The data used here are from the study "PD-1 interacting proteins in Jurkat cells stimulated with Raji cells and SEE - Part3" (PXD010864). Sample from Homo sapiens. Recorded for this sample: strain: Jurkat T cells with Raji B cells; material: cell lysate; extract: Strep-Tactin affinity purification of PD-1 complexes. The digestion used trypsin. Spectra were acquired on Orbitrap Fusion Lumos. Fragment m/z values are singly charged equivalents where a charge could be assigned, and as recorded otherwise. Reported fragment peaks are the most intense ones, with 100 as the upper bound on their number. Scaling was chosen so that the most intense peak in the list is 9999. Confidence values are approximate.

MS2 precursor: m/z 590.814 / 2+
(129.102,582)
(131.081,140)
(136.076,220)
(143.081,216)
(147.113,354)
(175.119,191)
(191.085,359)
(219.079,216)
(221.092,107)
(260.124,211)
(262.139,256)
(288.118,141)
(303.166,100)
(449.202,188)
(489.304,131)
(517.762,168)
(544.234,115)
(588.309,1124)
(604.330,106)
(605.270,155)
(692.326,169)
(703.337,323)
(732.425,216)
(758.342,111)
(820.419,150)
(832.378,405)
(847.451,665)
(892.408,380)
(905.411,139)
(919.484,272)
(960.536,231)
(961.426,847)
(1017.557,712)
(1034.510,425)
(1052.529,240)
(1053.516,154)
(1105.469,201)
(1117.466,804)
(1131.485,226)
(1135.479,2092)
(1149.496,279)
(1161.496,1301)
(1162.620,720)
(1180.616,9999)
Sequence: YGIDKDKVDK, probability 99%
Mods: none
Share of listed intensity explained: 57%
Source protein: Src substrate cortactin (CTTN, Q14247)
Taxon: Homo sapiens
Precursor neutral mass: 1179.613 Da
Peaks accounted for: 129.102 [y1-H2O], 136.076 [immonium Y], 147.113 [y1], 221.092 [b2], 262.139 [y2], 449.202 [b4], 489.304 [y4], 517.762 [b9++], 604.330 [y5], 692.326 [b6], 732.425 [y6], 820.419 [b7], 847.451 [y7], 919.484 [b8], 960.536 [y8], 1017.557 [y9], 1034.510 [b9], 1180.616 [p]